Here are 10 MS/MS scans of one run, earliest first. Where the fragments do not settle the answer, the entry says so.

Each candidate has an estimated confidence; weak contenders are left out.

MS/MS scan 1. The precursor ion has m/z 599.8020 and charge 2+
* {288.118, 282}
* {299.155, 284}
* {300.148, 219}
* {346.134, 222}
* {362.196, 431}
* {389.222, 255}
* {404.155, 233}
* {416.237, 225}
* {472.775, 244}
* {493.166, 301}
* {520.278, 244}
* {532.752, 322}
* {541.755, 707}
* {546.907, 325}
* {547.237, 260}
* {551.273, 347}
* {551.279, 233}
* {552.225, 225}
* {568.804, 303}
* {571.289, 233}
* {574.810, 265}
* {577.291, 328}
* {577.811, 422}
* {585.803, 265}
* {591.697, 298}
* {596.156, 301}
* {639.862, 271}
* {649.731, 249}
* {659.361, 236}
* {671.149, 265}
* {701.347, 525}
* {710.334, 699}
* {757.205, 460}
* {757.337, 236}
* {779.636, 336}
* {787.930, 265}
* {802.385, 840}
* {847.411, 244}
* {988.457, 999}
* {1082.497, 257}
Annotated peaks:
- y6, 701.347
- y7, 802.385
- y9, 988.457
- y10^2+, 551.273
- b7, 710.334
- b6-H2O, 577.291
- b10-NH3^2+, 532.752
- int GET, 288.118
Interpretation: PIGETPDKENV
Assignment confidence: 90%
Runners-up: none
Calculated monoisotopic mass: 1197.5877 Da; Backbone bonds with an ion: 5 of 10; Measured neutral mass: 1197.589 Da; Order taken from the database: G3-E4, P6-D7, K8-V11

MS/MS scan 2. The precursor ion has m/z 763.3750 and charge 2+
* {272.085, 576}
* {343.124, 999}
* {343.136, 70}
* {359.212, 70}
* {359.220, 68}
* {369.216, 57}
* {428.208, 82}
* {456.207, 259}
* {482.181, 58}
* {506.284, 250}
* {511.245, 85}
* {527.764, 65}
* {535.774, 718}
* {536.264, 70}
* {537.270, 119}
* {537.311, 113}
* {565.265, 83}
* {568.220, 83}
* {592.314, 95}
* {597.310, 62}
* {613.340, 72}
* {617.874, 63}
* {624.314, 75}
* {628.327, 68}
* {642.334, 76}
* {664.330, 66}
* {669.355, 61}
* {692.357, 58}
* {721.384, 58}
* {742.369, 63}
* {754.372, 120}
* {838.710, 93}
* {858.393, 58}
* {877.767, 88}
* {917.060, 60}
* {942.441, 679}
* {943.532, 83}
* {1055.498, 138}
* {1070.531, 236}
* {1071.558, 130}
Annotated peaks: -
Interpretation: unassigned
Measured neutral mass: 1524.735 Da

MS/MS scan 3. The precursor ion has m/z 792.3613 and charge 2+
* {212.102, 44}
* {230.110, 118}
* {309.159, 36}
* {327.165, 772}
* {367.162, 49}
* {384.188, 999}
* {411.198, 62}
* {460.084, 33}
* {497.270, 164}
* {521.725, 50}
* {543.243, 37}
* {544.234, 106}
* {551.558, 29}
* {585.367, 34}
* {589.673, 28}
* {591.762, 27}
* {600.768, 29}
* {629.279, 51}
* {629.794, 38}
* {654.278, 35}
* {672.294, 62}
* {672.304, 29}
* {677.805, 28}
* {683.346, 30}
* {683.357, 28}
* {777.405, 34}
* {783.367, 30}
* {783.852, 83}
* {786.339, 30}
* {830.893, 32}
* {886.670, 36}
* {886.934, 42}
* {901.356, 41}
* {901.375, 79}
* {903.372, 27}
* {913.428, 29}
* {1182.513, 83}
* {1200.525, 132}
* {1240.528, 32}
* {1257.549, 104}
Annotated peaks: -
Interpretation: unassigned
Measured neutral mass: 1582.708 Da

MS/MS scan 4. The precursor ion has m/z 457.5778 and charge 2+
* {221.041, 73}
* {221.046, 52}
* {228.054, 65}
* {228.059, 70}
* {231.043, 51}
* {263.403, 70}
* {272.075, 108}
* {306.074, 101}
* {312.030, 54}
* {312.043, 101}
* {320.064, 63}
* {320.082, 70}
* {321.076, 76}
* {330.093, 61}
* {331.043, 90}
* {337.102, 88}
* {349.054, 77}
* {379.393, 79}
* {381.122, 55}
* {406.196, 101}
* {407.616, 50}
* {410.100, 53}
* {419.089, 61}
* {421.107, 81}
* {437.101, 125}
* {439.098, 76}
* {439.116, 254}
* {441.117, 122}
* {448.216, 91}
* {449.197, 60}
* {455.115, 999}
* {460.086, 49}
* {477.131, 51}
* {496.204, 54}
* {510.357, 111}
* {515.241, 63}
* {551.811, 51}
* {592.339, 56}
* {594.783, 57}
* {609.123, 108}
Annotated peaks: -
Interpretation: not identified
Measured neutral mass: 913.141 Da

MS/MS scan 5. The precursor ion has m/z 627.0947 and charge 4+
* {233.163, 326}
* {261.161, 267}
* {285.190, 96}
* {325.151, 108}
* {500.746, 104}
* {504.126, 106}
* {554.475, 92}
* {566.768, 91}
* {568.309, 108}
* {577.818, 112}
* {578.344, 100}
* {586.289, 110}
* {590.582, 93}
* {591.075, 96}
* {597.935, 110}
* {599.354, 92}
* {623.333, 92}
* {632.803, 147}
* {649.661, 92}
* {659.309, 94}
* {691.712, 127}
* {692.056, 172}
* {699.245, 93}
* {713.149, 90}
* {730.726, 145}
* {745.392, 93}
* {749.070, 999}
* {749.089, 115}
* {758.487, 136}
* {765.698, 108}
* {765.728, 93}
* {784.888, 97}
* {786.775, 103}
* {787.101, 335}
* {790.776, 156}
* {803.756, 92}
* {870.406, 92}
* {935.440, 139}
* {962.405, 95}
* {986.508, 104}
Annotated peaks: -
Interpretation: not identified
Measured neutral mass: 2504.350 Da

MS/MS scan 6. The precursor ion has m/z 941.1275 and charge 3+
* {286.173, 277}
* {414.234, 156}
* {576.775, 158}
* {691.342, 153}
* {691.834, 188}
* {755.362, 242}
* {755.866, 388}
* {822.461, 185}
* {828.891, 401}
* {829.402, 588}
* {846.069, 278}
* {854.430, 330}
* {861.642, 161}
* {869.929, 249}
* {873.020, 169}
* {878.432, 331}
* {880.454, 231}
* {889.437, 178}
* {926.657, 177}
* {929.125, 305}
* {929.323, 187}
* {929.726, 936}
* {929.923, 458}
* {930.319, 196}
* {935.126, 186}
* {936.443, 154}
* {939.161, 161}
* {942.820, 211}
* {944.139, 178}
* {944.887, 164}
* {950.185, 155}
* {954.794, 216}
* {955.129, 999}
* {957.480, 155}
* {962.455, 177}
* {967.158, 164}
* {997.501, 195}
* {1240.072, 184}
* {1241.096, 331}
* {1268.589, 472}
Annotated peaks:
- y20^2+, 1240.072
- b14^2+, 878.432
- b14-NH3^2+, 869.929
- precursor-H2O^3+, 935.126
Interpretation: DVKSGRYMELEQRYMDLAENARF
Assignment confidence: 60%
Runners-up: none of these (40%)
Measured neutral mass: 2820.361 Da

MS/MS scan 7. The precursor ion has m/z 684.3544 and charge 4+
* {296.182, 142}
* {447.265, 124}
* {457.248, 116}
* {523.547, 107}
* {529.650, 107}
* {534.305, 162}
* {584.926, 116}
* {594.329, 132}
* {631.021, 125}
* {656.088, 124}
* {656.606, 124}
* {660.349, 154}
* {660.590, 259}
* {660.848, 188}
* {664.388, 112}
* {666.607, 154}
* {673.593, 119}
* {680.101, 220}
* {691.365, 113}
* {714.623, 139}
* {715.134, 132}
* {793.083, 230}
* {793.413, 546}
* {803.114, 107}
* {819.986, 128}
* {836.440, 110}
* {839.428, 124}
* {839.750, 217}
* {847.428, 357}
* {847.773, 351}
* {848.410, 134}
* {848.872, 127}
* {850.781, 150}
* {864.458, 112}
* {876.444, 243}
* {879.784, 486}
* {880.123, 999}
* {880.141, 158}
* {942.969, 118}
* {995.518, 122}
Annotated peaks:
- b10^2+, 660.848
- b13^2+, 839.428
- y18-H2O^2+, 995.518
- precursor-NH3^4+, 680.101
Interpretation: ERRERPQDRPEDLDVPPALADFI
Assignment confidence: 50%
Runners-up: none of these (50%)
Measured neutral mass: 2733.388 Da

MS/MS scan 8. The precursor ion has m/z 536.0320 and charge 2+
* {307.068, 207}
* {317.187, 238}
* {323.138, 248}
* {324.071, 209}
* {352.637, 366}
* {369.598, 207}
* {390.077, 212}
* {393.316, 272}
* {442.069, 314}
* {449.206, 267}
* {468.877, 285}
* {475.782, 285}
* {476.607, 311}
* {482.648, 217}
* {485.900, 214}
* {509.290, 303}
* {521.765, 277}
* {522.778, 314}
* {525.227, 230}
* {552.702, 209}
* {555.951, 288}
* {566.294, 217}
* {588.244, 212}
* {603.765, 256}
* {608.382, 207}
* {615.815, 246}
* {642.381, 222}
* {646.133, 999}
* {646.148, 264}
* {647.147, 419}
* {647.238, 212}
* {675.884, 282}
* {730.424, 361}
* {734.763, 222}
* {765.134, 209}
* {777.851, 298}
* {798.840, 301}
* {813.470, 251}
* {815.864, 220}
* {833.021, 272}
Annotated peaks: -
Interpretation: no peptide assigned
Measured neutral mass: 1070.049 Da

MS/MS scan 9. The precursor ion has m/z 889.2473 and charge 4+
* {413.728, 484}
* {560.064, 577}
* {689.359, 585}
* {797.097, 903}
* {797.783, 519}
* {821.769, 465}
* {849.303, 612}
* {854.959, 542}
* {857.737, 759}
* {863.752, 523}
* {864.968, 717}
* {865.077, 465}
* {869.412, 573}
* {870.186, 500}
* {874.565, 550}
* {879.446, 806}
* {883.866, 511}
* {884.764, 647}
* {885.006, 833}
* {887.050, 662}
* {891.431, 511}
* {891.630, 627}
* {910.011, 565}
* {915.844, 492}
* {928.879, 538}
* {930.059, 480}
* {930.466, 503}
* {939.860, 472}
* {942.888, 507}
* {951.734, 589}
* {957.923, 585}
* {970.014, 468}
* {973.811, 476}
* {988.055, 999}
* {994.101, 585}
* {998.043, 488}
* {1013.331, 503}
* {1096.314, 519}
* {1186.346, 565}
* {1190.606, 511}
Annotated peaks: -
Interpretation: unidentified
Measured neutral mass: 3552.960 Da

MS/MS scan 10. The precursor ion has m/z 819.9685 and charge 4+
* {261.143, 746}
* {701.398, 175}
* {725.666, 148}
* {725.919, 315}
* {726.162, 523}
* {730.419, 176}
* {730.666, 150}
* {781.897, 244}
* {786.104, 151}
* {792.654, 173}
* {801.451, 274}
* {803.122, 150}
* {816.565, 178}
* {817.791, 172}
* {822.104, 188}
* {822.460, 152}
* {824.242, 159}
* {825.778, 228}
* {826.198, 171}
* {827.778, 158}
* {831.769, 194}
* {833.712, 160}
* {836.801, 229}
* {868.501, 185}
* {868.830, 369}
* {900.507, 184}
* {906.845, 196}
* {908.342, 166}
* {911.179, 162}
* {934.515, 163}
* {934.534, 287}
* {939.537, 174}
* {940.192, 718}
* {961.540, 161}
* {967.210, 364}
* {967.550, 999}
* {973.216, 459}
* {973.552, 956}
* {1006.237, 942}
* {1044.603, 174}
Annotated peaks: -
Interpretation: no reliable match
Measured neutral mass: 3275.845 Da

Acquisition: The material is from Mus musculus. Endogenous peptide extraction from mouse plasma (6 µL equivalent) and organs (400 µg equivalent); timsTOF HT LC-MS with DDA and DIA acquisition; some liver DDA runs compare precursor charge ranges 1-5 and 2-5. Proteolytic digestion was not part of the sample preparation. MS/MS acquired on timsTOF HT.